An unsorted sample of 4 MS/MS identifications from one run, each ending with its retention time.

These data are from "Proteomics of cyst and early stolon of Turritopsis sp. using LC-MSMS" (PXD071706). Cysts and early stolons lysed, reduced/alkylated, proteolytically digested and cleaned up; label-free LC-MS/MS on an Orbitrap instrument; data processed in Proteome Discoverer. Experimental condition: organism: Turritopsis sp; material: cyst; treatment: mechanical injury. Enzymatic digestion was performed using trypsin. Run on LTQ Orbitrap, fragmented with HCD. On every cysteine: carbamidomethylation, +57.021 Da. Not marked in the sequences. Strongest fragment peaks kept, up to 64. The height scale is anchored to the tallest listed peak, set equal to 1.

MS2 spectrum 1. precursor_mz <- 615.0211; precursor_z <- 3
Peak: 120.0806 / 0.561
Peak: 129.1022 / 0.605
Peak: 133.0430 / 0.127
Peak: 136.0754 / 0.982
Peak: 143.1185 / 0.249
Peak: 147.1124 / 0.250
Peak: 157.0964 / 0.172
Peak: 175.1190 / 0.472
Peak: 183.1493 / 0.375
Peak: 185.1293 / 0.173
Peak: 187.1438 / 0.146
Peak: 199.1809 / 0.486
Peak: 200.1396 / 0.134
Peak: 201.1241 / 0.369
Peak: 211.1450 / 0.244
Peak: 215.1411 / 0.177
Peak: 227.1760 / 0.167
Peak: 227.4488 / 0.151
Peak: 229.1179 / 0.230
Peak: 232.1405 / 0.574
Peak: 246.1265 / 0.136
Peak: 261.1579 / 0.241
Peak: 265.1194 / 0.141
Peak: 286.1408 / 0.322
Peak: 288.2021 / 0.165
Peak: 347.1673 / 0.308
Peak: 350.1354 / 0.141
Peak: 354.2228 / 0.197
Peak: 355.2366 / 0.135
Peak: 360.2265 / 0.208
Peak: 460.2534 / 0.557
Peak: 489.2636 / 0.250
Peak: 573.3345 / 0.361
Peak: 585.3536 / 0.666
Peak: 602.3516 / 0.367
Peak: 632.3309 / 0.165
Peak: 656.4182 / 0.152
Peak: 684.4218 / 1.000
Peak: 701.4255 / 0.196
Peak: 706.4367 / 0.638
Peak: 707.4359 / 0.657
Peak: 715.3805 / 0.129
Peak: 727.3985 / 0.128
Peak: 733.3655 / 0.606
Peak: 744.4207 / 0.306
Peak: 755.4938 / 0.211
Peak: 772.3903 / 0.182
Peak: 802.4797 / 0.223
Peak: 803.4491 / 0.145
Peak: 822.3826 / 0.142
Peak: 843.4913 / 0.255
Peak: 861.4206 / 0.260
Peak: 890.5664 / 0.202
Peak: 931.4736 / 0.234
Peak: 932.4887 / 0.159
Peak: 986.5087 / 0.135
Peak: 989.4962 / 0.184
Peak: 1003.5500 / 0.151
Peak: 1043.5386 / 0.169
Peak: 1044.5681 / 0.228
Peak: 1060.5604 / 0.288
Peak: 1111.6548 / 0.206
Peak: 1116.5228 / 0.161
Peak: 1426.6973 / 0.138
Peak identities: y1+ +K 147.1124, y3+ +GG 261.1579, y4+ +V 360.2265, y5+ +E 489.2636, y6+ +L 602.3516, y7+ +V 701.4255, y8+ +T 802.4797, y10+ +SN 1003.5500, y11+ +G 1060.5604, b5+ 585.3536, b6+ +V 684.4218, y1-H2O+ 129.1022, y10-NH3+ 986.5087, y11-NH3+ 1043.5386, b3-H2O++ 175.1190, internal-EVG 286.1408, imm(F) 120.0806
ID: RLPFAVVGSNTVLEVGGK (99%)
Eluted at 47.4 min

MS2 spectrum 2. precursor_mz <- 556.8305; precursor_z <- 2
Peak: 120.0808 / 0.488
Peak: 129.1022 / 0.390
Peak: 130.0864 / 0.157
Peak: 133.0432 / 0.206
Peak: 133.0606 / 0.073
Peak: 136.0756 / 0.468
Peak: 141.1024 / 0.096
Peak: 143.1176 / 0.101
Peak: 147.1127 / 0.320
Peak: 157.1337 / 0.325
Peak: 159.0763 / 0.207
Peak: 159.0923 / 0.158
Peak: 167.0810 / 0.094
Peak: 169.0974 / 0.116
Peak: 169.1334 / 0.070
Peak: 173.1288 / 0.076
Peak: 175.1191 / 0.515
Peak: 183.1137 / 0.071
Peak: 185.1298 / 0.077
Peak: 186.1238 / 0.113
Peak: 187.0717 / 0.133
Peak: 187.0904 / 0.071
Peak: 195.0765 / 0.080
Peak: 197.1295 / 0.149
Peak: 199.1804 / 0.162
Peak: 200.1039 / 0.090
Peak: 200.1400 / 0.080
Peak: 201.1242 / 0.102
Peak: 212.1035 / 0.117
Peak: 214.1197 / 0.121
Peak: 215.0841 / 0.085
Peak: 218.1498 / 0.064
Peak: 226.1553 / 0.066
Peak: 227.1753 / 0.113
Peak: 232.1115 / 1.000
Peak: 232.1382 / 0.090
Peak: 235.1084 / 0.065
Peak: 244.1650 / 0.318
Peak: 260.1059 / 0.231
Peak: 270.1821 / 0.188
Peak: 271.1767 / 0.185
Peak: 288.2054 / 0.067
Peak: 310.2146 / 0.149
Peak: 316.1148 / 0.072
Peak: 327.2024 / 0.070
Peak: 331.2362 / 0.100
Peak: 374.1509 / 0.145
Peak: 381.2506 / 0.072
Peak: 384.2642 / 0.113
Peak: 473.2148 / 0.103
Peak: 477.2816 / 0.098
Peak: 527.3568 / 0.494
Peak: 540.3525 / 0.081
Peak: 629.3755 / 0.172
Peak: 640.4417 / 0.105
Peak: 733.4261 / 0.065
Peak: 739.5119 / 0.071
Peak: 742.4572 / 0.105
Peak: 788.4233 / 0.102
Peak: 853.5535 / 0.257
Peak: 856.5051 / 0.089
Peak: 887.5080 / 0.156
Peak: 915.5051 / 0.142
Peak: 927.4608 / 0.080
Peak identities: y1+ +K 147.1127, y2+ +A 218.1498, y3+ +I 331.2362, y5+ +PV 527.3568, y6+ +I 640.4417, y7+ +V 739.5119, y8+ +N 853.5535, b2+ +CV 260.1059, b3+ +N 374.1509, b4+ +V 473.2148, y1-H2O+ 129.1022, y1-NH3+ 130.0864, y2-H2O+ 200.1400, y2-NH3+ 201.1242, a1+ 133.0432, a2+ 232.1115, internal-VIP 310.2146, internal-NVI 327.2024, internal-PVIA 381.2506
ID: CVNVIPVIAK (99%)
Eluted at 40.4 min

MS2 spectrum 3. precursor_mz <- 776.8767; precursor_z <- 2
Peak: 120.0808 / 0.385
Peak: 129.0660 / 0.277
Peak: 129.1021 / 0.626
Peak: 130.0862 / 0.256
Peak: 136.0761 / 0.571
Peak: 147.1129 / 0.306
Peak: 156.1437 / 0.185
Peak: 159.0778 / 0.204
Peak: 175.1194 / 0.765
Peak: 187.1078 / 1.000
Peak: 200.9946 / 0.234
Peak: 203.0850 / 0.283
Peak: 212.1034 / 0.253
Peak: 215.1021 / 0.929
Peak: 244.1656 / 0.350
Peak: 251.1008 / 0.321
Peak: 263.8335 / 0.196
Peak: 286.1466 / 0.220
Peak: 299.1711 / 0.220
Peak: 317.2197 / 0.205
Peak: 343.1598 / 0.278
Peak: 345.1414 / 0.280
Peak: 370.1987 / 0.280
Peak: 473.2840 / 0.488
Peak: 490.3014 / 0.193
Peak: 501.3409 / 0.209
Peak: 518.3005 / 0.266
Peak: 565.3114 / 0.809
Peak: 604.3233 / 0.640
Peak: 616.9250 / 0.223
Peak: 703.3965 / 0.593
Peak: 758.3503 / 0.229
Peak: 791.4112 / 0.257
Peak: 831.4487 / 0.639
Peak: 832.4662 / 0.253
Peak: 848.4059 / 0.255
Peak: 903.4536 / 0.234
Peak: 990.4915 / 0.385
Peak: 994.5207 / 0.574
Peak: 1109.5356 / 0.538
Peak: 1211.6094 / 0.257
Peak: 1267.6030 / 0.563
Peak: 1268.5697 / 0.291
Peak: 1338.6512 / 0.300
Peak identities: y1+ +R 175.1194, y5+ 473.2840, y6+ +M 604.3233, y7+ +V 703.3965, y8+ +Q 831.4487, y9+ +Y 994.5207, y10+ +D 1109.5356, y12+ +GT 1267.6030, y13+ +A 1338.6512, b2+ +DV 215.1021, b4+ +AG 343.1598, a2+ 187.1078, internal-AG 129.0660, internal-GT 159.0778, internal-GAAV 299.1711, internal-AGTD 345.1414, imm(Y) 136.0761
ID: DVAGTDYQVMGAAVR (99%)
Eluted at 41.6 min

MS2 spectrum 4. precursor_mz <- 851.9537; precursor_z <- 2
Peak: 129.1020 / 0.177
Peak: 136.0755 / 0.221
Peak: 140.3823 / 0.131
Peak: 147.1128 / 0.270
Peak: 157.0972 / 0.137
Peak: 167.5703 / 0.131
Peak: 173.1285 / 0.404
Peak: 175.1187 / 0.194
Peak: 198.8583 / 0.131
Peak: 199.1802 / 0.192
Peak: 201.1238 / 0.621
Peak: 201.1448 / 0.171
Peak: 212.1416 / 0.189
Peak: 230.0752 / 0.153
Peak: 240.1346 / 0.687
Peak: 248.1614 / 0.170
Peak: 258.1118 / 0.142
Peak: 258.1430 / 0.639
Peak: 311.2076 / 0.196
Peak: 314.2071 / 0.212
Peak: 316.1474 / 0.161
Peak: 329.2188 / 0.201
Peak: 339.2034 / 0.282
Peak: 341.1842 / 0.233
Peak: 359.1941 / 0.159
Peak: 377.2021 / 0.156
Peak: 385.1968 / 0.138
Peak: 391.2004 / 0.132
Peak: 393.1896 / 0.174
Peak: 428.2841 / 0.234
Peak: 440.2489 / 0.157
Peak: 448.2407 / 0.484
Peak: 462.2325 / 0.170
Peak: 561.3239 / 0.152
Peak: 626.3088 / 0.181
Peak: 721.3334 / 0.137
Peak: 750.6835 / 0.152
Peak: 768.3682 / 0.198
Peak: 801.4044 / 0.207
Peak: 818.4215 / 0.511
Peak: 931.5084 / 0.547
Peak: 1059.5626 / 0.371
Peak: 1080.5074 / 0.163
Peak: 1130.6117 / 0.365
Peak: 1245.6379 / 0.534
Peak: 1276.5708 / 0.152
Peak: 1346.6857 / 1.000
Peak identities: y1+ +K 147.1128, y2+ +T 248.1614, y3+ +E 377.2021, y4+ +A 448.2407, y5+ +I 561.3239, y7+ +QE 818.4215, y8+ +I 931.5084, y9+ +Q 1059.5626, y10+ +A 1130.6117, y11+ +D 1245.6379, y12+ +T 1346.6857, b2+ +VG 157.0972, b3+ +T 258.1430, y3-H2O+ 359.1941, y7-NH3+ 801.4044, b3-H2O+ 240.1346, b4-H2O+ 339.2034, b5-H2O+ 440.2489, b7-H2O+ 626.3088, a2+ 129.1020, internal-TV-CO 173.1285, internal-TV 201.1238, internal-VTD 316.1474
ID: VGTVTDAQIQEIAETK (99%)
Eluted at 41.6 min